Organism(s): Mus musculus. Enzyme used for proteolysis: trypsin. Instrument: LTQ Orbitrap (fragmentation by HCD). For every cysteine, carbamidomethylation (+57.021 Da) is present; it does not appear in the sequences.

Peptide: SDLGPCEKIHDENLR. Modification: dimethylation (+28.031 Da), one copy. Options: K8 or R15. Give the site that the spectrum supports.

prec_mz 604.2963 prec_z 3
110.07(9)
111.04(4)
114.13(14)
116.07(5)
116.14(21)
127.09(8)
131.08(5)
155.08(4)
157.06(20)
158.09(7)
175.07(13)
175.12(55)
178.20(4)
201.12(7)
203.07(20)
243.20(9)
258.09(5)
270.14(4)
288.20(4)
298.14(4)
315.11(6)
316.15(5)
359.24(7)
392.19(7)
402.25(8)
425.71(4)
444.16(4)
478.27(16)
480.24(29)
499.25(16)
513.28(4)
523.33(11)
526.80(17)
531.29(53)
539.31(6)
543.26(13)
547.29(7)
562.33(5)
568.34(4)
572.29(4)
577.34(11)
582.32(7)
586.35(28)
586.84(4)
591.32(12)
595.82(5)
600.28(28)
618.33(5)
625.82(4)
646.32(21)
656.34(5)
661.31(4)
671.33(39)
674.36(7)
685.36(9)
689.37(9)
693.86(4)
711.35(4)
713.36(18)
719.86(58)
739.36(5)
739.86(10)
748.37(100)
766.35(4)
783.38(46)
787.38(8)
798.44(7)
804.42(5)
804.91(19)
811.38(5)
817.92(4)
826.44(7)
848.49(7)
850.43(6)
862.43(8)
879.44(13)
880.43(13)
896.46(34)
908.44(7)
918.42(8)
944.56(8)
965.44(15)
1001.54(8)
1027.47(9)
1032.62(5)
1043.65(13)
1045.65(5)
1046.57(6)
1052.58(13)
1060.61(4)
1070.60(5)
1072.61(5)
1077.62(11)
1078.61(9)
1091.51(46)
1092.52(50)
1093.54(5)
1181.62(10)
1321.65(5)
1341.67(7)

The evidence from y1 at 175.12, y4 at 531.29 and y6 at 783.38 fits K8 and not R15. The site turns out to be K8: SDLGPCEK(+28.03)IHDENLR.

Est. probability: 0.90
Annotation: 110.07 immonium H, 127.09 int. GP-CO, 155.08 int. GP, 158.09 y1-NH3, 175.07 a2, 175.12 y1, 203.07 b2, 258.09 int. PC, 288.20 y2, 298.14 b3-H2O, 315.11 int. GPC, 316.15 b3, 392.19 y6++, 402.25 y3, 444.16 int. GPCE, 499.25 y12+++, 513.28 y4-H2O, 526.80 y8++, 531.29 y4, 543.26 int. PCEK(+28.03), 582.32 y9-H2O++, 591.32 y9++, 646.32 y5, 656.34 int. PCEK(+28.03)I, 671.33 y10++, 711.35 y11-NH3++, 719.86 y11++, 739.36 y12-H2O++, 739.86 y12-NH3++, 748.37 y12++, 766.35 y6-NH3, 783.38 y6, 804.91 y13++, 862.43 y14++, 879.44 y7-NH3, 896.46 y7, 1052.58 y8, 1181.62 y9, 1341.67 y10